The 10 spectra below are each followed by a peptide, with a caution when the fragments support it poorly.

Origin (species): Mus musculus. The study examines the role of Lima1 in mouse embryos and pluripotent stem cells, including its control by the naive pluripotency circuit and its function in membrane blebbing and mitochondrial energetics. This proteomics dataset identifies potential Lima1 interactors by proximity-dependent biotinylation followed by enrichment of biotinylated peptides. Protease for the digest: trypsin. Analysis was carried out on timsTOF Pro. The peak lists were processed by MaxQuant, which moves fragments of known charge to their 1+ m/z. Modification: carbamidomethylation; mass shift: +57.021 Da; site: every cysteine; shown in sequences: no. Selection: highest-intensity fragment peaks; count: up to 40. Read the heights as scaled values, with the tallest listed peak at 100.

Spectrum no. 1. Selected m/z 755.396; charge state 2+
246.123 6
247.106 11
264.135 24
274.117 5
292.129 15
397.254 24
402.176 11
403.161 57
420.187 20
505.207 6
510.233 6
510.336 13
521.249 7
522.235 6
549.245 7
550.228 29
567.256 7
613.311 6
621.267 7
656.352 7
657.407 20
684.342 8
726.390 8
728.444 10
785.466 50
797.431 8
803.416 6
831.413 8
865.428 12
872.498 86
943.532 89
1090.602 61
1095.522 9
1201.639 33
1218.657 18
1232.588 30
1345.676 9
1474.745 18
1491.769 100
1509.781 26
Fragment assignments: y3+ = 397.254; y4+ = 510.336; y5+ = 657.407; y6+ = 728.444; y7+ = 785.466; y8+ = 872.498; y9+ = 943.532; y10+ = 1090.602; y11+ = 1218.657; b2+ = 292.129; b3+ = 420.187; b4+ = 567.256; y11-NH3+ = 1201.639; b2-H2O+ = 274.117; b3-H2O+ = 402.176; b3-NH3+ = 403.161; b4-H2O+ = 549.245; b4-NH3+ = 550.228; b5-NH3+ = 621.267; b10-H2O+ = 1095.522; b11-H2O+ = 1232.588; b12-H2O+ = 1345.676; a2+ = 264.135; parent+ = 1509.781; internal YQFA = 510.233
Leading candidate: QYQFASGAFLHIK, probability 99%
Protein match: Programmed cell death 6-interacting protein (Pdcd6ip, Q9WU78) | Position in protein: 152-164 | Species: Mus musculus | Order taken from the database: Q1-Y2, H11-K13

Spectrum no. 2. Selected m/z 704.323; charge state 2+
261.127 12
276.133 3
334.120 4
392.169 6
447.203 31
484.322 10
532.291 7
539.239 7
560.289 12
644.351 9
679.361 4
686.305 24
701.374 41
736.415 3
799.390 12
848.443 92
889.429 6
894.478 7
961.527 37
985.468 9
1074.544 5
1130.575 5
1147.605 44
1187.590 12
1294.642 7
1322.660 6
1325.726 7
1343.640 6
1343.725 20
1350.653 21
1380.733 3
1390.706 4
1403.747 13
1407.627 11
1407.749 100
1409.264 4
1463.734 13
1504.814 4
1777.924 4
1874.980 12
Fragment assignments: y3+ = 392.169; y4+ = 539.239; y5+ = 686.305; y6+ = 799.390; y7+ = 985.468; b3+ = 276.133; parent+ = 1407.627
Leading candidate: FGAM(+15.99)WLFFGCR, probability 90%
Protein match: Methionine synthase reductase (Mtrr, Q8C1A3) | Position in protein: 569-579 | Species: Mus musculus | Order taken from the database: F1-A3, G9-R11

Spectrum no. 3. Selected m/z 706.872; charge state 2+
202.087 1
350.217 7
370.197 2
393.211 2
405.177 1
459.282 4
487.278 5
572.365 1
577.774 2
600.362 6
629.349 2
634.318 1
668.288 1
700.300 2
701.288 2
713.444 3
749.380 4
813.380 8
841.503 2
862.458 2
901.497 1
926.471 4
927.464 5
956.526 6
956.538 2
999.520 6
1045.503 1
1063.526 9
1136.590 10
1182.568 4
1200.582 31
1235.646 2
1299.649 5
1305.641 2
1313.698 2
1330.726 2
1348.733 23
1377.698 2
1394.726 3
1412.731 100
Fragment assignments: y5+ = 700.300; y6+ = 813.380; y7+ = 926.471; y8+ = 1063.526; y9+ = 1200.582; y10+ = 1299.649; b3+ = 350.217; b4+ = 487.278; b5+ = 600.362; b6+ = 713.444; b7+ = 841.503; b8+ = 956.526; y3-CH4SO+ = 393.211; y6-CH4SO+ = 749.380; y8-CH4SO+ = 999.520; y8-H2O+ = 1045.503; y9-CH4SO+ = 1136.590; y9-H2O+ = 1182.568; y10-CH4SO+ = 1235.646; a4+ = 459.282; a5+ = 572.365; parent+ = 1412.731
Leading candidate: LVHHILQDM(+15.99)YK, probability 99%
Protein match: THUMP domain-containing protein 1 (Thumpd1, Q99J36) | Position in protein: 140-150 | Species: Mus musculus | Order taken from the database: M9-K11

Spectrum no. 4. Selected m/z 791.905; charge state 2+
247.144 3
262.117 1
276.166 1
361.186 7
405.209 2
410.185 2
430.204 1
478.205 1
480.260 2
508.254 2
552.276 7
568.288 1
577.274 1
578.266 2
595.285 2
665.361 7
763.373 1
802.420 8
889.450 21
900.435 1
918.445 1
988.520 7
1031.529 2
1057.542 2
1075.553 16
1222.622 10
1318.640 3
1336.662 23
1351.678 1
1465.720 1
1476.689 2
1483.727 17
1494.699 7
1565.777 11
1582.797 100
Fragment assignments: y2+ = 276.166; y3+ = 405.209; y4+ = 552.276; y5+ = 665.361; y6+ = 802.420; y7+ = 889.450; y8+ = 988.520; y9+ = 1075.553; y10+ = 1222.622; y11+ = 1336.662; y12+ = 1483.727; b2+ = 247.144; b3+ = 361.186; b4+ = 508.254; b5+ = 595.285; b8+ = 918.445; b9+ = 1031.529; y9-H2O+ = 1057.542; y11-H2O+ = 1318.640; y12-H2O+ = 1465.720; b5-H2O+ = 577.274; b5-NH3+ = 578.266; b7-H2O+ = 763.373; b8-H2O+ = 900.435; a4+ = 480.260; parent+ = 1582.797; internal FN = 262.117
Leading candidate: VFNFSVSHIFETR, probability 99%
Protein match: Proteasome activator complex subunit 4 (Psme4, Q5SSW2) | Position in protein: 609-621 | Species: Mus musculus | Order taken from the database: T12-R13

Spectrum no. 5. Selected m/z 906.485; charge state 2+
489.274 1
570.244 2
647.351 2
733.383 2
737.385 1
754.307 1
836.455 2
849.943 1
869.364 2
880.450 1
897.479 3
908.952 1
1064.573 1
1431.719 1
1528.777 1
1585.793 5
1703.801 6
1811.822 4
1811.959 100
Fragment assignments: y7+ = 733.383; y8+ = 880.450; y10+ = 1064.573; y13+ = 1431.719; y14+ = 1528.777; y15+ = 1585.793; y16++ = 849.943; b6+ = 647.351; parent-H2O++ = 897.479; parent+ = 1811.959
Leading candidate: LLGPHETALFSVAVDSR, probability 90%
Protein match: Guanine nucleotide-exchange factor SEC12 (Preb, Q9WUQ2) | Position in protein: 361-377 | Species: Mus musculus | Order taken from the database: H5-E6, A8-L9, S11-R17

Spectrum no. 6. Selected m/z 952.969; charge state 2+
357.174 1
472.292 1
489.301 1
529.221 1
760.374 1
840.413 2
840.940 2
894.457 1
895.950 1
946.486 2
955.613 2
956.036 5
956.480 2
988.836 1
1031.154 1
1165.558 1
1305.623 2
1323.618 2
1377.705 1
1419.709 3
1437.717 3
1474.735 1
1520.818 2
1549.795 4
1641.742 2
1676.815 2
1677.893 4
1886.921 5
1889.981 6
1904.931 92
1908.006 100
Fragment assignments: y5+ = 489.301; y16+ = 1676.815; b3+ = 357.174; b5+ = 529.221; y9-NH3+ = 894.457; y14-NH3+ = 1474.735; b16-H2O+ = 1641.742; parent+ = 1904.931
Leading candidate: DLQGDIQSHSTSFATAVK, probability 60%

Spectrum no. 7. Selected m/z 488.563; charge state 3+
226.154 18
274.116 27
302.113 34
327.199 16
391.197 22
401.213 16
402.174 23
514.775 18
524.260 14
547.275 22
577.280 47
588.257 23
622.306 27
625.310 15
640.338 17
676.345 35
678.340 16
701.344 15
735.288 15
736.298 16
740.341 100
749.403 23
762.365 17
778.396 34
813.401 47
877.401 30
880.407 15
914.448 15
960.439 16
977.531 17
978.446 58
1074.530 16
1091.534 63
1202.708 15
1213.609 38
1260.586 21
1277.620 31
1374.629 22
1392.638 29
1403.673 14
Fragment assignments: y3+ = 391.197; y4+ = 577.280; y5+ = 740.341; y6+ = 877.401; y7+ = 978.446; y8+ = 1091.534; y9+ = 1277.620; y10+ = 1392.638; y2-H2O+ = 226.154; y5-CH4SO+ = 676.345; y6-CH4SO+ = 813.401; y7-CH4SO+ = 914.448; y7-H2O+ = 960.439; y9-CH4SO+ = 1213.609; y9-NH3+ = 1260.586; y10-H2O+ = 1374.629; internal DW-CO = 274.116; internal DW = 302.113; internal THY = 402.174; internal THYW = 588.257
Leading candidate: ADWLTHYWM(+15.99)PK, probability 99%
Protein match: Asparagine synthetase [glutamine-hydrolyzing] (Asns, Q61024) | Position in protein: 530-540 | Species: Mus musculus | Order taken from the database: M9-K11

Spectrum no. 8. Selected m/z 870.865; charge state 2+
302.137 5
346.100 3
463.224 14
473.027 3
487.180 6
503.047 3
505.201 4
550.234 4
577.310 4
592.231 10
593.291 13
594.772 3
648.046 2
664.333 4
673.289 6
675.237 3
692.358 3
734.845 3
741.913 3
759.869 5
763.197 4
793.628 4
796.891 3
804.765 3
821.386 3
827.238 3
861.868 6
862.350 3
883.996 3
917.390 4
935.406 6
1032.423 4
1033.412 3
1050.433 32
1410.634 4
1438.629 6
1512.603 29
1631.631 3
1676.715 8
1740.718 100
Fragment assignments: y4+ = 463.224; y8+ = 935.406; y9+ = 1050.433; y13+ = 1512.603; b4+ = 505.201; b5+ = 592.231; y8-H2O+ = 917.390; y9-H2O+ = 1032.423; y9-NH3+ = 1033.412; b4-H2O+ = 487.180; b6-H2O+ = 673.289; parent-H2O++ = 861.868; parent-NH3++ = 862.350; parent+ = 1740.718; internal SVD = 302.137
Leading candidate: EVEM(+15.99)SVDDEDINSSR, probability 90%
Protein match: Anillin (Anln, Q8K298) | Position in protein: 544-558 | Species: Mus musculus | Order taken from the database: E1-V2, E3-M4, D8-I11, N12-R15

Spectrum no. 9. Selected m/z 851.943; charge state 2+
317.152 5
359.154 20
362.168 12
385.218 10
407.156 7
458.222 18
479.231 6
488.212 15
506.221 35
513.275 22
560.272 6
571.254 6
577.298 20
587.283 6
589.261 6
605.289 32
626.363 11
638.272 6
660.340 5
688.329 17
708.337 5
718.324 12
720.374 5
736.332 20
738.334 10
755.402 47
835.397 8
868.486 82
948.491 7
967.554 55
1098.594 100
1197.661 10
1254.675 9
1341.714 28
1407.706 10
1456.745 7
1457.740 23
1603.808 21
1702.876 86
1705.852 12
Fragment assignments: y3+ = 385.218; y4+ = 513.275; y5+ = 626.363; y6+ = 755.402; y7+ = 868.486; y8+ = 967.554; y9+ = 1098.594; y10+ = 1197.661; y11+ = 1254.675; y12+ = 1341.714; y13+ = 1456.745; y14+ = 1603.808; b3+ = 362.168; b5+ = 506.221; b6+ = 605.289; b7+ = 736.332; b8+ = 835.397; b9+ = 948.491; b5-H2O+ = 488.212; b6-H2O+ = 587.283; b7-H2O+ = 718.324; a6+ = 577.298; a7+ = 708.337; parent+ = 1702.876; internal DSGV = 359.154; internal FDSG = 407.156
Leading candidate: VFDSGVMVIELQTHK, probability 99%
Protein match: Vacuolar protein-sorting-associated protein 36 (Vps36, Q91XD6) | Position in protein: 305-319 | Species: Mus musculus | Order taken from the database: T13-K15

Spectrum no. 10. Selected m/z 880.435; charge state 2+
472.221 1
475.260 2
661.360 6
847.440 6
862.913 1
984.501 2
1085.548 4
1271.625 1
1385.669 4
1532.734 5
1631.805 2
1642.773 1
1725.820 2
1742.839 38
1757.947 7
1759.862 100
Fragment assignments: y5+ = 475.260; y7+ = 661.360; y8+ = 847.440; y9+ = 984.501; y10+ = 1085.548; y11+ = 1271.625; y12+ = 1385.669; y13+ = 1532.734; y14+ = 1631.805; b4-NH3+ = 472.221; parent+ = 1759.862
Leading candidate: QVFNWTHWSVGTAAR, probability 99%
Protein match: Ferric-chelate reductase 1 (FRRS1, Q8K385) | Position in protein: 476-490 | Species: Mus musculus | Order taken from the database: S9-V10, G11-R15